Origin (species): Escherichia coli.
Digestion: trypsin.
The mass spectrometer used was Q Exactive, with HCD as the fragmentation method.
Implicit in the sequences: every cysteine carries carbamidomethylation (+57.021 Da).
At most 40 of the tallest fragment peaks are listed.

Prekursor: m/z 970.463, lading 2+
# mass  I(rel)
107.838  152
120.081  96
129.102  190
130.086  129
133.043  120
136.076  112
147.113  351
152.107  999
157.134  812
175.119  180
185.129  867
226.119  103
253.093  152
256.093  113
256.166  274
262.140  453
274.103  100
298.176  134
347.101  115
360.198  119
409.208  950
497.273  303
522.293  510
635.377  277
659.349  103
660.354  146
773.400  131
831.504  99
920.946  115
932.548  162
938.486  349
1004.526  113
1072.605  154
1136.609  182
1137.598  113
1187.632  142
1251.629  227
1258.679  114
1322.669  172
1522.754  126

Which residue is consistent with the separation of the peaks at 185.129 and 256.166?
The separation is 71.037, consistent with alanine (A) at residue mass 71.037.

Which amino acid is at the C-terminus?
Lysine, i.e. K.

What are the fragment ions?
| m/z | ion |
|---|---|
| 120.08 | imm(F) |
| 129.10 | y1-H2O |
| 130.09 | y1-NH3 |
| 133.04 | imm(C(cam)) |
| 147.11 | y1 |
| 157.13 | a2 |
| 185.13 | b2 |
| 256.09 | internal ASD-H2O |
| 256.17 | b3 |
| 262.14 | y2 |
| 274.10 | internal ASD |
| 298.18 | internal TK(cr) |
| 347.10 | internal DCA |
| 409.21 | y3 |
| 522.29 | y4 |
| 635.38 | y5 |
| 831.50 | y6 |
| 932.55 | y7 |
| 1072.61 | y9-CH4SO |
| 1136.61 | y9 |
| 1187.63 | y10-CH4SO |
| 1251.63 | y10 |
| 1322.67 | y11 |

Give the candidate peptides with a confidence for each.
AIASDCADGM(ox)TK(cr)LIFDK, probability 0.99

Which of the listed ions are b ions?
b2 and b3.

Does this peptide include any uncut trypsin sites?
No, none.

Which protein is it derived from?
Dihydrolipoyl dehydrogenase (lpdA, P0A9P2), residues 387 to 403.